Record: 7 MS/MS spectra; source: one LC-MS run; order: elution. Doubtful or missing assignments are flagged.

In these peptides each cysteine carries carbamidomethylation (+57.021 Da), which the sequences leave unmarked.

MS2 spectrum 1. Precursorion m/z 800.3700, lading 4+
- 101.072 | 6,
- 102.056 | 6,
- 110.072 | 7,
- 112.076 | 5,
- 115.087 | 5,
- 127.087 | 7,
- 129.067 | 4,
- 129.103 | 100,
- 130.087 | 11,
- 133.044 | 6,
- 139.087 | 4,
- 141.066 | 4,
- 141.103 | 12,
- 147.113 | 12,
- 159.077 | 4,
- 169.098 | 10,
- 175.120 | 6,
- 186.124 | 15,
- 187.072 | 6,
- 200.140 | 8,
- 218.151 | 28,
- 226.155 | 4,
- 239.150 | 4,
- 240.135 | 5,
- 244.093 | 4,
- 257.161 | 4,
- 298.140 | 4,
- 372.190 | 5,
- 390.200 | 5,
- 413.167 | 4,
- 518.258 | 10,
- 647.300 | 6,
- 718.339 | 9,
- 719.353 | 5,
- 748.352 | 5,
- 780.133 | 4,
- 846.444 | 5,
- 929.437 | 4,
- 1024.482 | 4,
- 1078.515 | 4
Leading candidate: (ac)-KADAGKEGNNPAENGDAKTDQAQKAEGAGDAK - 90%
Matched peaks:
- 101.072 | 6 = imm Q,
- 102.056 | 6 = imm E,
- 110.072 | 7 = none,
- 112.076 | 5 = none,
- 115.087 | 5 = none,
- 127.087 | 7 = none,
- 129.067 | 4 = none,
- 129.103 | 100 = y1-H2O,
- 130.087 | 11 = y1-NH3,
- 133.044 | 6 = none,
- 139.087 | 4 = none,
- 141.066 | 4 = none,
- 141.103 | 12 = none,
- 147.113 | 12 = y1,
- 159.077 | 4 = none,
- 169.098 | 10 = none,
- 175.120 | 6 = none,
- 186.124 | 15 = none,
- 187.072 | 6 = none,
- 200.140 | 8 = y2-H2O,
- 218.151 | 28 = y2,
- 226.155 | 4 = none,
- 239.150 | 4 = none,
- 240.135 | 5 = none,
- 244.093 | 4 = int. DAG,
- 257.161 | 4 = int. AGK,
- 298.140 | 4 = int. PAE,
- 372.190 | 5 = y4-H2O,
- 390.200 | 5 = y4,
- 413.167 | 4 = none,
- 518.258 | 10 = y6,
- 647.300 | 6 = y7,
- 718.339 | 9 = y8,
- 719.353 | 5 = none,
- 748.352 | 5 = b15^2,
- 780.133 | 4 = none,
- 846.444 | 5 = none,
- 929.437 | 4 = y19-NH3^2,
- 1024.482 | 4 = none,
- 1078.515 | 4 = none

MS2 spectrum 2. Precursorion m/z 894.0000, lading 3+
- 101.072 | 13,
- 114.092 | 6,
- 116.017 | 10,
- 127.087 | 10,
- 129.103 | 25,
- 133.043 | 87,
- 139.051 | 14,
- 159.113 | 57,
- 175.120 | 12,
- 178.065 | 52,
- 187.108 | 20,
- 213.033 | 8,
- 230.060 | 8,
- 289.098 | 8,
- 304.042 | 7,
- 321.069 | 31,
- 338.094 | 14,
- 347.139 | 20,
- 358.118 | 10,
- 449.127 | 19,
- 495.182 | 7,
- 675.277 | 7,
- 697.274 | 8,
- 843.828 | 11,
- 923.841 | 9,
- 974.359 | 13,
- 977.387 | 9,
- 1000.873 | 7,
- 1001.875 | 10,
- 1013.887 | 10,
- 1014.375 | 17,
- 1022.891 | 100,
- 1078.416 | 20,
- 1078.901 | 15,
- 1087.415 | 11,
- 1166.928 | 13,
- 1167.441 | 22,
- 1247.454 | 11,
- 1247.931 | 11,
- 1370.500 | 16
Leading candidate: SVCCQ(deam)PTCCRPQCCQTTCCR - 75%; SVCCQPTCCRPQCCQTTCCR isolated at M+1 - 25%
Matched peaks, taking the likeliest candidate:
- 101.072 | 13 = imm Q,
- 114.092 | 6 = none,
- 116.017 | 10 = none,
- 127.087 | 10 = none,
- 129.103 | 25 = none,
- 133.043 | 87 = imm C(cam),
- 139.051 | 14 = none,
- 159.113 | 57 = a2,
- 175.120 | 12 = y1,
- 178.065 | 52 = none,
- 187.108 | 20 = b2,
- 213.033 | 8 = none,
- 230.060 | 8 = none,
- 289.098 | 8 = int. QC,
- 304.042 | 7 = none,
- 321.069 | 31 = int. CC,
- 338.094 | 14 = none,
- 347.139 | 20 = b3,
- 358.118 | 10 = none,
- 449.127 | 19 = int. QCC,
- 495.182 | 7 = y3,
- 675.277 | 7 = int. PTCCR,
- 697.274 | 8 = y5,
- 843.828 | 11 = y12^2,
- 923.841 | 9 = y13^2,
- 974.359 | 13 = y14^2,
- 977.387 | 9 = none,
- 1000.873 | 7 = none,
- 1001.875 | 10 = none,
- 1013.887 | 10 = y15-H2O^2,
- 1014.375 | 17 = y15-NH3^2,
- 1022.891 | 100 = y15^2,
- 1078.416 | 20 = y16-H2O^2,
- 1078.901 | 15 = y16-NH3^2,
- 1087.415 | 11 = y16^2,
- 1166.928 | 13 = none,
- 1167.441 | 22 = y17^2,
- 1247.454 | 11 = y18^2,
- 1247.931 | 11 = none,
- 1370.500 | 16 = y10

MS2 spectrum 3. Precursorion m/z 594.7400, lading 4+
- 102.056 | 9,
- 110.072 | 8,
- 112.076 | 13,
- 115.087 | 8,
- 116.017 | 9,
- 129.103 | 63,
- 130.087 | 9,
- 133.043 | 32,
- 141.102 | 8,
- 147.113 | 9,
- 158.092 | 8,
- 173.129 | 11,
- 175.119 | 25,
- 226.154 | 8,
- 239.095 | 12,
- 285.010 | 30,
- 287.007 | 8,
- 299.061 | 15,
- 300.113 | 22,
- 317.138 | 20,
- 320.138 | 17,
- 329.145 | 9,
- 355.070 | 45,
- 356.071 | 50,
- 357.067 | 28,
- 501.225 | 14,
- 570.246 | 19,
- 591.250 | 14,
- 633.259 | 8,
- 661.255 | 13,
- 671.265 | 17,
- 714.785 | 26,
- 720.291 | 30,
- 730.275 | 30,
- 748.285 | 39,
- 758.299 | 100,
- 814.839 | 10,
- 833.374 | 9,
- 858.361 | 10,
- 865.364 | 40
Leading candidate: CRPSCSISSCCRPSCCVSR - 90%
Matched peaks:
- 102.056 | 9 = none,
- 110.072 | 8 = none,
- 112.076 | 13 = none,
- 115.087 | 8 = none,
- 116.017 | 9 = none,
- 129.103 | 63 = none,
- 130.087 | 9 = none,
- 133.043 | 32 = a1,
- 141.102 | 8 = none,
- 147.113 | 9 = none,
- 158.092 | 8 = y1-NH3,
- 173.129 | 11 = none,
- 175.119 | 25 = y1,
- 226.154 | 8 = none,
- 239.095 | 12 = none,
- 285.010 | 30 = none,
- 287.007 | 8 = none,
- 299.061 | 15 = none,
- 300.113 | 22 = b2-NH3,
- 317.138 | 20 = b2,
- 320.138 | 17 = none,
- 329.145 | 9 = none,
- 355.070 | 45 = none,
- 356.071 | 50 = none,
- 357.067 | 28 = none,
- 501.225 | 14 = b4,
- 570.246 | 19 = none,
- 591.250 | 14 = y9^2,
- 633.259 | 8 = a5,
- 661.255 | 13 = b5,
- 671.265 | 17 = y10^2,
- 714.785 | 26 = y11^2,
- 720.291 | 30 = a6,
- 730.275 | 30 = b6-H2O,
- 748.285 | 39 = b6,
- 758.299 | 100 = y12^2,
- 814.839 | 10 = y13^2,
- 833.374 | 9 = none,
- 858.361 | 10 = y14^2,
- 865.364 | 40 = y7

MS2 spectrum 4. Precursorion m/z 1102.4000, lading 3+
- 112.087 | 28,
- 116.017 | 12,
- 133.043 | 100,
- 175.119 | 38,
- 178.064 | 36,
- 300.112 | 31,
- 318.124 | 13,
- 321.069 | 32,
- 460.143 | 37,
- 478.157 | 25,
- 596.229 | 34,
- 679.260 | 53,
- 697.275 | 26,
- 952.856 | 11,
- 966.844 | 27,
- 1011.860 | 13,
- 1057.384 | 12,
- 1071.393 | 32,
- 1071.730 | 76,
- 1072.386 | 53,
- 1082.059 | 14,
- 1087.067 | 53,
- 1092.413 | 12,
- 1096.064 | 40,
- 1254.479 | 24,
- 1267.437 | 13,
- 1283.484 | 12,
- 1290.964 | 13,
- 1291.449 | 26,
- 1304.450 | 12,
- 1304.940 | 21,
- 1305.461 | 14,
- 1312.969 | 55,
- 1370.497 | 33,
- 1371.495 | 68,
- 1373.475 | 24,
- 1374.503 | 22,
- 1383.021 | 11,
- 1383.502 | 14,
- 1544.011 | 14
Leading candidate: PTCCCPSYCVSSCCRPQCCQTTCCR - 60%; something else - 40%
Matched peaks:
- 112.087 | 28 = imm R-NH3,
- 116.017 | 12 = none,
- 133.043 | 100 = imm C(cam),
- 175.119 | 38 = y1,
- 178.064 | 36 = none,
- 300.112 | 31 = none,
- 318.124 | 13 = y2-NH3,
- 321.069 | 32 = none,
- 460.143 | 37 = none,
- 478.157 | 25 = y3-NH3,
- 596.229 | 34 = y4,
- 679.260 | 53 = y5-H2O,
- 697.275 | 26 = y5,
- 952.856 | 11 = none,
- 966.844 | 27 = none,
- 1011.860 | 13 = none,
- 1057.384 | 12 = none,
- 1071.393 | 32 = none,
- 1071.730 | 76 = none,
- 1072.386 | 53 = b17-NH3^2,
- 1082.059 | 14 = none,
- 1087.067 | 53 = none,
- 1092.413 | 12 = none,
- 1096.064 | 40 = none,
- 1254.479 | 24 = none,
- 1267.437 | 13 = b10-H2O,
- 1283.484 | 12 = none,
- 1290.964 | 13 = none,
- 1291.449 | 26 = none,
- 1304.450 | 12 = none,
- 1304.940 | 21 = b20^2,
- 1305.461 | 14 = y20-NH3^2,
- 1312.969 | 55 = none,
- 1370.497 | 33 = y10,
- 1371.495 | 68 = none,
- 1373.475 | 24 = none,
- 1374.503 | 22 = none,
- 1383.021 | 11 = none,
- 1383.502 | 14 = none,
- 1544.011 | 14 = none

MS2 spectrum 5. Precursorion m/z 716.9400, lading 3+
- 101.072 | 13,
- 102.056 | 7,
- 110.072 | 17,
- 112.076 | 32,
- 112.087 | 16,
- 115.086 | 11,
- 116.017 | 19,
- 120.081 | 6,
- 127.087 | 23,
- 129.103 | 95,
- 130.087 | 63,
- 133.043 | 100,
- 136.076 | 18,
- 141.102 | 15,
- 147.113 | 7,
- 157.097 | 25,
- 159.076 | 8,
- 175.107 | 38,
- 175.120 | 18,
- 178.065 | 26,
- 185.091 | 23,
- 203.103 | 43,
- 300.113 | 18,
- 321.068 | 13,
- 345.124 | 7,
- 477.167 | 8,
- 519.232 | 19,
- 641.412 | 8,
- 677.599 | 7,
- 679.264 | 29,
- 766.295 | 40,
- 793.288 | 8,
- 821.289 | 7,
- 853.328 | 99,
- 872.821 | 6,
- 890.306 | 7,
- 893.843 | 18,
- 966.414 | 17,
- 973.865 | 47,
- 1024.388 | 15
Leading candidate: TTCCRPSCCISSCCRPS - 99%
Matched peaks:
- 101.072 | 13 = none,
- 102.056 | 7 = none,
- 110.072 | 17 = none,
- 112.076 | 32 = none,
- 112.087 | 16 = imm R-NH3,
- 115.086 | 11 = none,
- 116.017 | 19 = none,
- 120.081 | 6 = none,
- 127.087 | 23 = none,
- 129.103 | 95 = none,
- 130.087 | 63 = none,
- 133.043 | 100 = imm C(cam),
- 136.076 | 18 = none,
- 141.102 | 15 = none,
- 147.113 | 7 = none,
- 157.097 | 25 = none,
- 159.076 | 8 = none,
- 175.107 | 38 = a2,
- 175.120 | 18 = none,
- 178.065 | 26 = none,
- 185.091 | 23 = b2-H2O,
- 203.103 | 43 = b2,
- 300.113 | 18 = none,
- 321.068 | 13 = none,
- 345.124 | 7 = b3-H2O,
- 477.167 | 8 = int. CCR,
- 519.232 | 19 = y4,
- 641.412 | 8 = none,
- 677.599 | 7 = none,
- 679.264 | 29 = b5,
- 766.295 | 40 = y6,
- 793.288 | 8 = none,
- 821.289 | 7 = none,
- 853.328 | 99 = y7,
- 872.821 | 6 = none,
- 890.306 | 7 = none,
- 893.843 | 18 = y14^2,
- 966.414 | 17 = y8,
- 973.865 | 47 = b15^2,
- 1024.388 | 15 = y16^2

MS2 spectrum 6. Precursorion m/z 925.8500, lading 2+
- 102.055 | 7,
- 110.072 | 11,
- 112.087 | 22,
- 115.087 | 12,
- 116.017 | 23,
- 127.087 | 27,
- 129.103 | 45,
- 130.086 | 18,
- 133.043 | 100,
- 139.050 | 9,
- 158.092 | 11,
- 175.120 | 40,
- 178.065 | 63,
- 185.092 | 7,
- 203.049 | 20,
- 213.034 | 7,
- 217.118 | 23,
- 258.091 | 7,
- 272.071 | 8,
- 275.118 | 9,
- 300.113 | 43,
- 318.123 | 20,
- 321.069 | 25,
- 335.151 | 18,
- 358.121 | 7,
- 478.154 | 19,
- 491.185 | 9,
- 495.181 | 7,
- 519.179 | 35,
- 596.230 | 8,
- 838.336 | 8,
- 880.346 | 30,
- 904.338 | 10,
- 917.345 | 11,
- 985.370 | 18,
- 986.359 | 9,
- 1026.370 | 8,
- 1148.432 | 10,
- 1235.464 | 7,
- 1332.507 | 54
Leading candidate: (ac)-CCRPSYCQTTCCR - 99%
Matched peaks:
- 102.055 | 7 = none,
- 110.072 | 11 = none,
- 112.087 | 22 = imm R-NH3,
- 115.087 | 12 = none,
- 116.017 | 23 = none,
- 127.087 | 27 = none,
- 129.103 | 45 = none,
- 130.086 | 18 = none,
- 133.043 | 100 = imm C(cam),
- 139.050 | 9 = none,
- 158.092 | 11 = y1-NH3,
- 175.120 | 40 = y1,
- 178.065 | 63 = none,
- 185.092 | 7 = none,
- 203.049 | 20 = b1,
- 213.034 | 7 = none,
- 217.118 | 23 = none,
- 258.091 | 7 = none,
- 272.071 | 8 = none,
- 275.118 | 9 = none,
- 300.113 | 43 = none,
- 318.123 | 20 = y2-NH3,
- 321.069 | 25 = none,
- 335.151 | 18 = y2,
- 358.121 | 7 = none,
- 478.154 | 19 = y3-NH3,
- 491.185 | 9 = a3,
- 495.181 | 7 = y3,
- 519.179 | 35 = b3,
- 596.230 | 8 = y4,
- 838.336 | 8 = none,
- 880.346 | 30 = none,
- 904.338 | 10 = none,
- 917.345 | 11 = precursor-NH3^2,
- 985.370 | 18 = y7,
- 986.359 | 9 = none,
- 1026.370 | 8 = b7,
- 1148.432 | 10 = y8,
- 1235.464 | 7 = y9,
- 1332.507 | 54 = y10

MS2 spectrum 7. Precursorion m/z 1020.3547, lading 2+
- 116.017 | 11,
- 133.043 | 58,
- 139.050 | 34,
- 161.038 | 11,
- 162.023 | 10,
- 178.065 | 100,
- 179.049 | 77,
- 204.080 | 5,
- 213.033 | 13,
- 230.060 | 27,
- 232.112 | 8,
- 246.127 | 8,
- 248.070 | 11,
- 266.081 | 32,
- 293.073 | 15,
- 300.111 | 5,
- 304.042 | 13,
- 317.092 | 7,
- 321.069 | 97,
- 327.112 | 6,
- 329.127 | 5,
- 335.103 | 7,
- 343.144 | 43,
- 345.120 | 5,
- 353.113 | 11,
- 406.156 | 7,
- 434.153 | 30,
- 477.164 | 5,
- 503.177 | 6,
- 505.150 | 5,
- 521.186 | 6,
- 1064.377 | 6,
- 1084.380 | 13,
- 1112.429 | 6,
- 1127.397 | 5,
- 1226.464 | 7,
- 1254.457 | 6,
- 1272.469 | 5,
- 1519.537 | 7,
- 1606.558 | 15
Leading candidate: CCISSCCRPSCCVSSC - 99%
Matched peaks:
- 116.017 | 11 = none,
- 133.043 | 58 = a1,
- 139.050 | 34 = none,
- 161.038 | 11 = y1-H2O,
- 162.023 | 10 = none,
- 178.065 | 100 = none,
- 179.049 | 77 = y1,
- 204.080 | 5 = none,
- 213.033 | 13 = none,
- 230.060 | 27 = none,
- 232.112 | 8 = none,
- 246.127 | 8 = none,
- 248.070 | 11 = y2-H2O,
- 266.081 | 32 = y2,
- 293.073 | 15 = a2,
- 300.111 | 5 = none,
- 304.042 | 13 = none,
- 317.092 | 7 = none,
- 321.069 | 97 = b2,
- 327.112 | 6 = int. PSC-H2O,
- 329.127 | 5 = none,
- 335.103 | 7 = y3-H2O,
- 343.144 | 43 = none,
- 345.120 | 5 = int. PSC,
- 353.113 | 11 = y3,
- 406.156 | 7 = a3,
- 434.153 | 30 = b3,
- 477.164 | 5 = none,
- 503.177 | 6 = b4-H2O,
- 505.150 | 5 = int. PSCC,
- 521.186 | 6 = b4,
- 1064.377 | 6 = none,
- 1084.380 | 13 = b8,
- 1112.429 | 6 = y9,
- 1127.397 | 5 = none,
- 1226.464 | 7 = none,
- 1254.457 | 6 = y10-H2O,
- 1272.469 | 5 = y10,
- 1519.537 | 7 = none,
- 1606.558 | 15 = y13

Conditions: Organism(s): Homo sapiens. Sample details: material: peripheral blood mononuclear cells; treatment: inflammatory stimulation; extract: nuclear proteins; method: Q Exactive LC-MS/MS. Peptide fragmentation: HCD.